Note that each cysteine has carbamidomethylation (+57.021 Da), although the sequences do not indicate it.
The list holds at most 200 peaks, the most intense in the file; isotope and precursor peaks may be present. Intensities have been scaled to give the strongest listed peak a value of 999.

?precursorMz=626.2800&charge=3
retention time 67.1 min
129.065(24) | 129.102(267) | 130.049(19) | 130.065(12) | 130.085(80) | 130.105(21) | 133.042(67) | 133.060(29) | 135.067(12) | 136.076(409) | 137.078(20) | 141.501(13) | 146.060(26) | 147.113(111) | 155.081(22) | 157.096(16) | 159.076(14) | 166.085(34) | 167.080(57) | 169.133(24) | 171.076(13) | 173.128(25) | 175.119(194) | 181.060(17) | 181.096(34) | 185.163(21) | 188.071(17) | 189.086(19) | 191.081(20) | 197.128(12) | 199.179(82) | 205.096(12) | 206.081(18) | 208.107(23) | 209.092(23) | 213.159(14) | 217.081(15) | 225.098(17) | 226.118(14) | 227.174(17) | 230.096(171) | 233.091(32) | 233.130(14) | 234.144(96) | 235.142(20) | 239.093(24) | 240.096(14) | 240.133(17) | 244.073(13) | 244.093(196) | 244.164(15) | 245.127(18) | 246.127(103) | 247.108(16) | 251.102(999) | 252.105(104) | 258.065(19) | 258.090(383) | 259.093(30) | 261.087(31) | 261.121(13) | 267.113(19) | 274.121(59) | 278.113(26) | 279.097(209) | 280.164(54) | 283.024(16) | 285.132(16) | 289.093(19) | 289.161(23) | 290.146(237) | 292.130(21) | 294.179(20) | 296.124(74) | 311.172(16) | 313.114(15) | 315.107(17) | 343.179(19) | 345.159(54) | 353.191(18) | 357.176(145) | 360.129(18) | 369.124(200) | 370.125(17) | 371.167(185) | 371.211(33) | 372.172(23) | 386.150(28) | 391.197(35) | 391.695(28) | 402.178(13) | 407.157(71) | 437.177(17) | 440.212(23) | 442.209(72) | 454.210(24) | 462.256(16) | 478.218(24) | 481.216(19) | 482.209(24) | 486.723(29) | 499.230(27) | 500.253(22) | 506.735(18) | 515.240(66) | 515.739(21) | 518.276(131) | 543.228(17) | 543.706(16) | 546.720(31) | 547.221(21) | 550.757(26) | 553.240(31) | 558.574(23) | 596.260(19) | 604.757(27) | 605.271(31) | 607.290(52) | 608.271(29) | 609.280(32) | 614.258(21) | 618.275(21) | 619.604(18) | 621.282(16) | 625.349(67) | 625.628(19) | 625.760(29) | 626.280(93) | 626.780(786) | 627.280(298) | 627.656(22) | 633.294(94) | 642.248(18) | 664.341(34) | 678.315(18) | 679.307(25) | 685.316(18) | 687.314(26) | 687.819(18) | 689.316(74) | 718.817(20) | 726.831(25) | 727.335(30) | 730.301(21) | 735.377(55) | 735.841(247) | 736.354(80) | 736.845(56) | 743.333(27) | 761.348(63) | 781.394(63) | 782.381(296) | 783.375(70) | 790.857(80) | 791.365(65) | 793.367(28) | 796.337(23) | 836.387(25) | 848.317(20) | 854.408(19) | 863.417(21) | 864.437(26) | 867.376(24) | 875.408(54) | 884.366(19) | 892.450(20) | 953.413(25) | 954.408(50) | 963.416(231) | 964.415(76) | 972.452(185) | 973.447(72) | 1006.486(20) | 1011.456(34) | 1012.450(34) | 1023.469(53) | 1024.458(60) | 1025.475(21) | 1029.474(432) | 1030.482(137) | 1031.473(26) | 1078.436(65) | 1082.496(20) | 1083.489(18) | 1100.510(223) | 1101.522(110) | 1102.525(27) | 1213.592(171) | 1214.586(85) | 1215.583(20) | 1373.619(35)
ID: DYQPCLAGPNQDFHSK
Match confidence: very high
PTMs: only the fixed ones
Calculated monoisotopic mass: 1875.8210 Da
Precursor error: -1.5 ppm
Share of listed intensity explained: 53%
Protein match: Tensin-1 (TNS1, Q9HBL0)
Location: 922-937
Organism: Homo sapiens
Peak annotations:
- AG internal, 129.065
- y(1)-H2O, 129.102
- y(1)-NH3, 130.085
- imm C(cam), 133.042
- imm Y, 136.076
- imm Y 13C, 137.078
- y(1), 147.113
- GP internal, 155.081
- HS internal, 225.098
- QP internal, 226.118
- PC-CO internal, 230.096
- y(2), 234.144
- QD internal, 244.093
- CL-CO internal, 246.127
- a(2), 251.102
- a(2) 13C, 252.105
- PC internal, 258.090
- PC internal 13C, 259.093
- b(2)-H2O, 261.087
- CL internal, 274.121
- b(2), 279.097
- FH internal, 285.132
- YQ internal, 292.130
- CLA internal, 345.159
- y(3)-H2O, 353.191
- QPC internal, 386.150
- CLAG internal, 402.178
- b(3), 407.157
- PCLA internal, 442.209
- y(8)-NH3^2, 478.218
- y(8)^2, 486.723
- QPCL internal, 499.230
- y(4)-H2O, 500.253
- y(9)-NH3^2, 506.735
- y(9)^2, 515.240
- y(9)^2 13C, 515.739
- y(4), 518.276
- y(10)^2, 550.757
- y(11)^2, 607.290
- precursor^3, 626.280
- y(5), 633.294
- y(12)-H2O^2, 678.315
- y(12)^2, 687.314
- y(12)^2 13C, 687.819
- y(13)-H2O^2, 726.831
- y(13)-NH3^2, 727.335
- y(13)^2, 735.841
- y(6)-H2O, 743.333
- y(6), 761.348
- y(14)-H2O^2, 790.857
- y(14)-H2O^2 13C, 791.365
- y(7), 875.408
- y(8), 972.452
- y(8) 13C, 973.447
- y(9)-H2O, 1011.456
- y(9)-NH3, 1012.450
- y(9), 1029.474
- y(9) 13C, 1030.482
- y(10)-H2O, 1082.496
- y(10), 1100.510
- y(10) 13C, 1101.522
- y(10) 13C2, 1102.525
- y(11), 1213.592
- y(11) 13C, 1214.586
- y(11) 13C2, 1215.583
- y(12), 1373.619

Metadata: Taxon: Homo sapiens. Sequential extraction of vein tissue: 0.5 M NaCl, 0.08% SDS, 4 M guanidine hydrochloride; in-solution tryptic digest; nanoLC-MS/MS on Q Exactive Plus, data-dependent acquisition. Conditions of this sample: material: saphenous vein tissue; clinical group: normal saphenous vein; extract: 4 M guanidine hydrochloride extract. The technique used to fragment the peptides was HCD.